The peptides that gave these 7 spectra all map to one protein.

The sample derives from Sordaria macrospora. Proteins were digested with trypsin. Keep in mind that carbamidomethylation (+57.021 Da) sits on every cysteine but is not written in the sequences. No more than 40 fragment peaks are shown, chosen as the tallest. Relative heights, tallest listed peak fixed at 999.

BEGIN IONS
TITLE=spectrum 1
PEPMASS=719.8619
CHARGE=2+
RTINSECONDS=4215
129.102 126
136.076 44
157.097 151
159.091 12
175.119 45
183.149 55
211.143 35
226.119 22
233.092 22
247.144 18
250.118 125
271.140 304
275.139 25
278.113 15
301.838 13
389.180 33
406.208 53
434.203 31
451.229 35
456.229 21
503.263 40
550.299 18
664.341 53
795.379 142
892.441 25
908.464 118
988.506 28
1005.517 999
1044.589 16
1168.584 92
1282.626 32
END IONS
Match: GVNYPIMNVFER (0.99)
Assigned peaks:
a(2)	129.102
immonium Y	136.076
b(2)	157.097
y(1)	175.119
internal PI-CO	183.149
internal PI	211.143
internal VF	247.144
internal NY-CO	250.118
b(3)	271.140
internal NY	278.113
a(4)	406.208
b(4)	434.203
y(3)	451.229
internal PIMN	456.229
y(8) 2+	503.263
y(4)	550.299
y(5)	664.341
y(6)	795.379
y(7)	908.464
y(8)	1005.517
y(9)	1168.584
y(10)	1282.626

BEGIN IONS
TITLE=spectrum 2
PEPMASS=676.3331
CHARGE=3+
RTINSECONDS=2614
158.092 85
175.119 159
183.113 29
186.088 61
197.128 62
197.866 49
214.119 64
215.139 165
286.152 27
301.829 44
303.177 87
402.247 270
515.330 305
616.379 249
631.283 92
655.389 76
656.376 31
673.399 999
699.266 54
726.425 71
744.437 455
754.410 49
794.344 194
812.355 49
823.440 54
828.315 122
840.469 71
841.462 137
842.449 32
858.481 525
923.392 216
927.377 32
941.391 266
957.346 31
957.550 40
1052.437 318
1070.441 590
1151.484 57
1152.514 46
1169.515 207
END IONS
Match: EIGPHDYEEVNAGTIVQR (0.99)
Assigned peaks:
y(1)-NH3	158.092
y(1)	175.119
internal NA	186.088
internal VN	214.119
a(2)	215.139
y(2)-NH3	286.152
y(2)	303.177
y(3)	402.247
y(4)	515.330
y(5)	616.379
b(6)-H2O	631.283
y(6)-H2O	655.389
y(6)-NH3	656.376
y(6)	673.399
y(7)-H2O	726.425
y(7)	744.437
b(7)-H2O	794.344
b(7)	812.355
y(8)-H2O	840.469
y(8)-NH3	841.462
y(8)	858.481
b(8)-H2O	923.392
b(8)	941.391
y(9)	957.550
b(9)-H2O	1052.437
b(9)	1070.441
b(10)	1169.515

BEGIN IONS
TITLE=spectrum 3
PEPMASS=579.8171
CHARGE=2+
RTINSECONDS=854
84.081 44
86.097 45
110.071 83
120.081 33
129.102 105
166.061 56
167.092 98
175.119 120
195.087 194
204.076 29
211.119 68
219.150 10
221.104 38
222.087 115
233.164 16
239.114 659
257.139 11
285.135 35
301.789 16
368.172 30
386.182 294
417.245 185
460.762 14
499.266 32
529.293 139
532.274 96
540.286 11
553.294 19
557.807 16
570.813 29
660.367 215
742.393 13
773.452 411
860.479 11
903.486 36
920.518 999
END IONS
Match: THFIKDLER (0.99)
Assigned peaks:
immonium K-NH3	84.081
immonium L/I	86.097
immonium H	110.071
immonium F	120.081
y(1)	175.119
a(2)	211.119
b(2)-H2O	221.104
b(2)	239.114
internal HF-CO	257.139
internal HF	285.135
b(3)-H2O	368.172
b(3)	386.182
y(3)	417.245
y(7) 2+	460.762
b(4)	499.266
y(8) 2+	529.293
y(4)	532.274
precursor-H2O 2+	570.813
y(5)	660.367
b(6)	742.393
y(6)	773.452
y(7)-NH3	903.486
y(7)	920.518

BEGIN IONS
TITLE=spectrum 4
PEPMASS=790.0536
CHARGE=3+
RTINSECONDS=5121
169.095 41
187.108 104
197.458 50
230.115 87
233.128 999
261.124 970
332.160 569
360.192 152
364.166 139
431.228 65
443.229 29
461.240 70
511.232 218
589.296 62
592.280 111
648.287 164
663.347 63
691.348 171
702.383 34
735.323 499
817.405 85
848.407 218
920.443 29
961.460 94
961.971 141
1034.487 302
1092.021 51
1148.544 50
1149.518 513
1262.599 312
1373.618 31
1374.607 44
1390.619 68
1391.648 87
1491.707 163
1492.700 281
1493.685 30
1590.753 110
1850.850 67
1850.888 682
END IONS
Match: SVPYAPYVTQLDWISHFGCK (0.99)
Assigned peaks:
b(2)-H2O	169.095
b(2)	187.108
internal TQ	230.115
internal PY-CO	233.128
internal PY	261.124
internal PYA	332.160
internal VPY	360.192
y(3)	364.166
internal VPYA	431.228
internal PYVT	461.240
y(4)	511.232
internal PYVTQ	589.296
internal PYAPY	592.280
y(5)	648.287
internal PYAPYV	691.348
internal PYVTQL	702.383
y(6)	735.323
y(7)	848.407
y(16) 2+	961.460
y(8)	1034.487
y(9)	1149.518
y(10)	1262.599
y(11)-NH3	1373.618
y(12)	1491.707
y(12) 13C	1492.700
y(15)	1850.888

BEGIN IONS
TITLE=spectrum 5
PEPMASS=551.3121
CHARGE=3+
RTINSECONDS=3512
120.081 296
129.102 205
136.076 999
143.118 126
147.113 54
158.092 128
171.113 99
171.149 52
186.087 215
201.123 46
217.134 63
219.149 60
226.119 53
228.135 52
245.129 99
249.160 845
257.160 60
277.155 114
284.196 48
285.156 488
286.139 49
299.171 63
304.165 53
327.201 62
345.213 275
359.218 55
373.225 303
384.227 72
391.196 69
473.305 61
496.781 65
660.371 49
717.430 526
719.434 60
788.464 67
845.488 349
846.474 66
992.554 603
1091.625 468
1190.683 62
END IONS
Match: YINAVVFGAPFKPTK (0.99)
Assigned peaks:
immonium F	120.081
y(1)-H2O	129.102
immonium Y	136.076
internal AV-CO	143.118
y(1)	147.113
internal NA-CO	158.092
internal AV	171.113
internal NA	186.087
internal PF-CO	217.134
internal GAP	226.119
internal IN	228.135
internal PF	245.129
a(2)	249.160
b(2)	277.155
internal NAV	285.156
internal INA	299.171
internal VFG	304.165
y(3)-H2O	327.201
y(3)	345.213
y(6) 2+	359.218
internal PFK	373.225
internal NAVV	384.227
b(3)	391.196
y(4)	473.305
y(9) 2+	496.781
b(6)	660.371
y(6)	717.430
y(7)	788.464
y(8)	845.488
y(9)	992.554
y(10)	1091.625
y(11)	1190.683

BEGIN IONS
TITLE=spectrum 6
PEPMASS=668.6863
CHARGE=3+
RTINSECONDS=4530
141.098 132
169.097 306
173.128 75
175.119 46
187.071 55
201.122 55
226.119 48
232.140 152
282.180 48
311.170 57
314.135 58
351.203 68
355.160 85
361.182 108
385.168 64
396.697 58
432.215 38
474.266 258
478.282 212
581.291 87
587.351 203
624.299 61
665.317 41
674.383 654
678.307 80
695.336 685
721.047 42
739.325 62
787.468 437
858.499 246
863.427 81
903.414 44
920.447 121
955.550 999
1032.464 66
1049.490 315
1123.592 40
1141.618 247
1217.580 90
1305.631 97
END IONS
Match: APTDPVNPAGEPALSLLEGR (0.98)
Assigned peaks:
b(2)	169.097
internal LS-CO	173.128
y(1)	175.119
internal GE	187.071
internal LS	201.122
internal PAG	226.119
y(2)	232.140
internal PAL	282.180
internal PVN	311.170
internal PTD	314.135
internal PAGE	355.160
y(3)	361.182
b(4)	385.168
y(4)	474.266
y(9) 2+	478.282
b(6)	581.291
y(5)	587.351
internal PTDPVN	624.299
y(6)	674.383
b(7)-NH3	678.307
b(7)	695.336
y(7)	787.468
y(8)	858.499
b(9)	863.427
b(10)-NH3	903.414
b(10)	920.447
y(9)	955.550
b(11)-NH3	1032.464
b(11)	1049.490
y(11)	1141.618
b(13)	1217.580

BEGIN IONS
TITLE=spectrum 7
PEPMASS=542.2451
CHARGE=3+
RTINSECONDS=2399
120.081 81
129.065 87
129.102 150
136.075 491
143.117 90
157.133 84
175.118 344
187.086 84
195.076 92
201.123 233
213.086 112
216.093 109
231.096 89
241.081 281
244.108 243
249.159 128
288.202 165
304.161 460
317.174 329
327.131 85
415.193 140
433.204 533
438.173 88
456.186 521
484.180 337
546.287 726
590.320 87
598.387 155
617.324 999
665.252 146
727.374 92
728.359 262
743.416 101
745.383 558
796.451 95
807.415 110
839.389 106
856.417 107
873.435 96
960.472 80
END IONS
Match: EEGWYSQQAIEER (0.99)
Assigned peaks:
immonium Y	136.075
y(1)	175.118
a(2)	231.096
b(2)-H2O	241.081
internal GW	244.108
y(2)	304.161
y(3)-H2O	415.193
y(3)	433.204
b(4)-H2O	484.180
y(4)	546.287
y(5)	617.324
b(5)	665.252
y(6)-H2O	727.374
y(6)-NH3	728.359
y(6)	745.383
y(7)-NH3	856.417
y(7)	873.435
y(8)	960.472

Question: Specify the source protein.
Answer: ethanolamine-phosphate cytidylyltransferase (SMACR_05597, A0A8S8ZIR5).

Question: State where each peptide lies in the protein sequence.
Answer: APTDPVNPAGEPALSLLEGR (2-21), SVPYAPYVTQLDWISHFGCK (86-105), THFIKDLER (156-164), EEGWYSQQAIEER (274-286), GVNYPIMNVFER (313-324), YINAVVFGAPFKPTK (333-347), EIGPHDYEEVNAGTIVQR (387-404).

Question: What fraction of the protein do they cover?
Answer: Out of 451 residues, 107; that is 24%.